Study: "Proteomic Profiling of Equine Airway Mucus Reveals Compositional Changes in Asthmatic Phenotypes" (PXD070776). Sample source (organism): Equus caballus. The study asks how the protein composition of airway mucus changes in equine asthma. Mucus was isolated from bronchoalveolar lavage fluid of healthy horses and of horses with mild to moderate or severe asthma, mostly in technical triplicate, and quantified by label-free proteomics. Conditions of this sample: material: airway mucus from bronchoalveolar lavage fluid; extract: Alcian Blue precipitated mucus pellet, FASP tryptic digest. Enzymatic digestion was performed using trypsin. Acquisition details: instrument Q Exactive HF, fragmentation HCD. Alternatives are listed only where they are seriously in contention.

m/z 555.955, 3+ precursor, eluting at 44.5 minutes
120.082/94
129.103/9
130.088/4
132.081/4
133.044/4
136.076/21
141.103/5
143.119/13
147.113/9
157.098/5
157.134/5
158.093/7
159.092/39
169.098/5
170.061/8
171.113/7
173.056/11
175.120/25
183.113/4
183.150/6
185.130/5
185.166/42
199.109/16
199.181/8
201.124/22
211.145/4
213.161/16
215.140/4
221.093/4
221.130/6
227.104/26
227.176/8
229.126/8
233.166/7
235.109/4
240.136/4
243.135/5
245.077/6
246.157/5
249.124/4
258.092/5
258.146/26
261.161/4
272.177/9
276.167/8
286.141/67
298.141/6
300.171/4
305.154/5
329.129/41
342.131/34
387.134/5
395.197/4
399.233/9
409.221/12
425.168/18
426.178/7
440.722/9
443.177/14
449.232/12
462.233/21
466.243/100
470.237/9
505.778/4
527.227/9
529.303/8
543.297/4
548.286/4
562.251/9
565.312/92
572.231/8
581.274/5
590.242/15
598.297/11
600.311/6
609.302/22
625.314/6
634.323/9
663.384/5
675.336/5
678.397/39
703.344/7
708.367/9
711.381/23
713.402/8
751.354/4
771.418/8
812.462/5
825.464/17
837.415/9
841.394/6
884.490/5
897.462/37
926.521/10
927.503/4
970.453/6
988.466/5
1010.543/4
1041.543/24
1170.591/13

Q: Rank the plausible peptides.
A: DGLLPEDTFIVGYAR (secure, 99%)

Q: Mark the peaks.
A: 175.12 is y1 | 246.16 is y2 | 409.22 is y3 | 466.24 is y4 | 565.31 is y5 | 678.40 is y6 | 825.46 is y7 | 926.52 is y8 | 1041.54 is y9 | 1170.59 is y10 | 634.32 is y11²⁺ | 173.06 is b2 | 286.14 is b3 | 841.39 is b8 | 988.47 is b9 | 158.09 is y1-NH3 | 548.29 is y5-NH3 | 970.45 is b9-H2O | 258.15 is a3 | 129.10 is internal VG-CO | 143.12 is internal GL-CO | 157.10 is internal VG | 171.11 is internal GL | 183.15 is internal LP-CO | 185.17 is internal IV-CO | 199.11 is internal PE-CO | 199.18 is internal LL-CO | 211.15 is internal LP | 213.16 is internal IV | 221.09 is internal GY | 221.13 is internal TF-CO | 227.10 is internal PE | 227.18 is internal LL | 233.17 is internal FI-CO | 235.11 is internal YA | 245.08 is internal ED | 249.12 is internal TF | 261.16 is internal FI | 342.13 is internal PED | 443.18 is internal PEDT | 120.08 is immonium F | 136.08 is immonium Y

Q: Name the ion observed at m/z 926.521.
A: The m/z 926.521 peak is y8, meaning the last 8 residues (TFIVGYAR), charge 1+.

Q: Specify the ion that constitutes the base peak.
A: m/z 466.243 = y4; the last 4 residues (GYAR), charge 1+.

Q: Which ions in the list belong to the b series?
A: b2, b3, b8 and b9.

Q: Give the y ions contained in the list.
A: y1, y2, y3, y4, y5, y6, y7, y8, y9, y10 and y11.